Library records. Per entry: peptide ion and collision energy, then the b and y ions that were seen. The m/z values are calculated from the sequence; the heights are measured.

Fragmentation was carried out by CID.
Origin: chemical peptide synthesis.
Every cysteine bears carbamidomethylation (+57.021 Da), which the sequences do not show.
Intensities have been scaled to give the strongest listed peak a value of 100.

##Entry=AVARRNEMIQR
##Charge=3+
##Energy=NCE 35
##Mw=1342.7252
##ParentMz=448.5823
152.092 <1> y2^2
171.113 <9> b2
175.119 <25> y1
208.634 <1> y3^2
242.150 <2> b3
274.155 <1> y4^2
277.680 <14> b5^2
303.178 <10> y2
334.701 <22> b6^2
398.251 <3> b4
399.222 <42> b7^2
416.262 <27> y3
464.743 <24> b8^2
473.748 <12> y7^2
521.285 <28> b9^2
547.302 <44> y4
585.314 <100> b10^2
587.317 <10> y9^2
636.851 <1> y10^2
668.395 <1> b6
676.345 <8> y5
790.388 <10> y6
797.438 <1> b7
928.478 <1> b8
946.489 <1> y7
1041.562 <1> b9

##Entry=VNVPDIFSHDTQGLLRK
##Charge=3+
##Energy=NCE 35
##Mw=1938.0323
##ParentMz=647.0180
214.119 <7> b2
265.195 <1> y4^2
303.214 <1> y2
313.187 <5> b3
408.259 <1> y7^2
410.240 <1> b4
416.298 <1> y3
465.772 <1> y8^2
505.259 <1> b9^2
525.267 <1> b5
529.382 <1> y4
534.301 <1> y9^2
562.772 <1> b10^2
577.817 <1> y10^2
586.404 <1> y5
638.351 <8> b6
651.352 <1> y11^2
677.325 <1> b12^2
705.836 <1> b13^2
707.894 <4> y12^2
714.462 <1> y6
762.378 <1> b14^2
765.407 <5> y13^2
785.419 <1> b7
813.934 <100> y14^2
818.920 <1> b15^2
863.468 <24> y15^2
872.451 <1> b8
920.489 <6> y16^2
930.537 <1> y8
1009.510 <1> b9
1067.596 <1> y9
1124.537 <1> b10
1154.628 <1> y10
1225.585 <1> b11
1529.807 <1> y13

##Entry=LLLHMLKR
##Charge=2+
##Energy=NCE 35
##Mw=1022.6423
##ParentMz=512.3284
175.119 <19> y1
227.175 <22> b2
239.163 <5> b4^2
274.173 <2> y4^2
303.214 <7> y2
340.259 <6> b3
342.702 <37> y5^2
361.225 <6> b6^2
399.244 <100> y6^2
425.273 <9> b7^2
455.786 <26> y7^2
477.318 <18> b4
547.338 <29> y4
608.359 <10> b5
684.397 <38> y5
721.443 <9> b6
797.481 <37> y6
849.538 <18> b7
910.565 <1> y7

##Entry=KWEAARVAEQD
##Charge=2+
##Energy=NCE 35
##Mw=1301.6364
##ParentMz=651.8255
262.103 <9> y2
315.182 <6> b2
359.180 <1> y6^2
391.146 <7> y3
421.238 <4> b7^2
430.217 <4> y8^2
444.224 <6> b3
456.756 <7> b8^2
462.183 <4> y4
515.261 <5> b4
521.277 <10> b9^2
561.251 <4> y5
585.307 <100> b10^2
586.298 <12> b5
587.778 <27> y10^2
717.353 <14> y6
742.399 <12> b6
788.390 <18> y7
841.468 <14> b7
859.427 <35> y8
912.505 <15> b8
988.469 <42> y9
1041.548 <25> b9
1169.606 <1> b10
1174.549 <60> y10

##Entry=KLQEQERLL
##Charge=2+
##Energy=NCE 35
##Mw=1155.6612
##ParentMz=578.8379
242.186 <12> b2
245.186 <2> y2
250.147 <1> b4^2
265.668 <1> y4^2
314.177 <1> b5^2
329.698 <1> y5^2
370.245 <6> b3
378.698 <1> b6^2
394.219 <1> y6^2
401.287 <25> y3
456.749 <32> b7^2
458.248 <3> y7^2
499.287 <38> b4
513.291 <44> b8^2
514.790 <7> y8^2
530.330 <20> y4
627.346 <3> b5
658.388 <47> y5
756.389 <10> b6
787.431 <58> y6
912.490 <2> b7
915.489 <100> y7
1025.574 <1> b8
1028.573 <83> y8

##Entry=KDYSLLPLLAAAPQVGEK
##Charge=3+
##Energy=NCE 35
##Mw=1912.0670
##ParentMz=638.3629
216.626 <1> y4^2
244.129 <1> b2
276.155 <1> y2
280.656 <1> y5^2
304.158 <1> b5^2
329.182 <7> y6^2
333.177 <4> y3
360.700 <1> b6^2
364.701 <4> y7^2
400.219 <1> y8^2
407.193 <1> b3
409.226 <3> b7^2
432.245 <4> y4
435.738 <5> y9^2
492.280 <3> y10^2
494.225 <1> b4
522.310 <9> b9^2
548.822 <5> y11^2
557.829 <23> b10^2
560.304 <1> y5
593.348 <34> b11^2
597.348 <4> y12^2
607.309 <8> b5
628.866 <35> b12^2
653.890 <1> y13^2
657.357 <100> y6
677.392 <1> b13^2
710.432 <1> y14^2
720.393 <12> b6
728.394 <34> y7
741.422 <3> b14^2
753.948 <1> y15^2
790.956 <9> b15^2
799.431 <30> y8
817.445 <1> b7
819.467 <2> b16^2
835.480 <1> y16^2
870.468 <15> y9
883.988 <23> b17^2
892.993 <1> y17^2
930.529 <7> b8
983.552 <2> y10
1043.614 <4> b9
1096.636 <1> y11
1114.651 <1> b10
1185.688 <1> b11
1193.689 <1> y12
1256.725 <2> b12
1306.773 <1> y13